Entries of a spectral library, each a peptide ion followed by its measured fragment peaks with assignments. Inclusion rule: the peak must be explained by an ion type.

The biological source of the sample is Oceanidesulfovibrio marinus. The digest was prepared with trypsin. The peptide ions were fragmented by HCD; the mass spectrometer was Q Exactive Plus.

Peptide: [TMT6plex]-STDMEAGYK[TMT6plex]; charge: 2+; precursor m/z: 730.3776
136.076=7 Y immonium
230.170=100 whole tag
289.206=7 a1
317.201=30 b1
376.275=49 y1
390.255=4 a2
418.249=11 b2
533.276=95 b3
539.338=11 y2
596.360=29 y3
664.316=12 b4
667.397=40 y4
721.374=36 p-H2O^2
765.368=6 a5
793.358=32 b5
796.439=15 y5
864.396=19 b6
921.416=12 b7
927.479=52 y6
1042.510=8 y7
1056.492=5 a8
1084.481=11 b8
1143.555=14 y8
Estimated confidence: firm